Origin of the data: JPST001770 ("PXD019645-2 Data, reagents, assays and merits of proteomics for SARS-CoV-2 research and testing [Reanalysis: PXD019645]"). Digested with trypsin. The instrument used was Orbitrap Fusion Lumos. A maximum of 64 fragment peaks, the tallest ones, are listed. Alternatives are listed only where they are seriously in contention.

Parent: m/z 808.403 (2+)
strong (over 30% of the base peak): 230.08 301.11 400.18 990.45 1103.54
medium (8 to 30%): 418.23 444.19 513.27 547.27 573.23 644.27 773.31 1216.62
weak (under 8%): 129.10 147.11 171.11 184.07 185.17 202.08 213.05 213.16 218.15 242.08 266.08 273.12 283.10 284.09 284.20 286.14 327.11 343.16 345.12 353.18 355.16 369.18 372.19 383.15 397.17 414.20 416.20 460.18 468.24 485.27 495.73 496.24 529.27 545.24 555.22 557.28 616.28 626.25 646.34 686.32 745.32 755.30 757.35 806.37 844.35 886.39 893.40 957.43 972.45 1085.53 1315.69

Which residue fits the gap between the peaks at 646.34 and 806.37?
The residue matching the gap of 160.03 is cysteine (C) with carbamidomethylation, residue mass 160.03.

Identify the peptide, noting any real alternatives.
NDAVILPSC(cam)VEAEAK
Assignment confidence: 99%
Close rivals: none found

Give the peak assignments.
147.11 is y1; 218.15 is y2; 418.23 is y4; 547.27 is y5; 646.34 is y6; 806.37 is y7; 893.40 is y8; 990.45 is y9; 495.73 is y9²⁺; 1103.54 is y10; 1216.62 is y11; 1315.69 is y12; 230.08 is b2; 301.11 is b3; 400.18 is b4; 513.27 is b5; 129.10 is y1-H2O; 972.45 is y9-H2O; 1085.53 is y10-H2O; 213.05 is b2-NH3; 283.10 is b3-H2O; 284.09 is b3-NH3; 383.15 is b4-NH3; 496.24 is b5-NH3; 202.08 is a2; 273.12 is a3; 372.19 is a4; 485.27 is a5; 171.11 is AV internal; 185.17 is VI-CO internal; 213.16 is VI internal; 284.20 is AVI internal; 286.14 is DAV internal; 327.11 is PSC(cam)-H2O internal; 345.12 is PSC(cam) internal; 444.19 is PSC(cam)V internal; 460.18 is C(cam)VEA internal; 573.23 is PSC(cam)VE internal; 644.27 is PSC(cam)VEA internal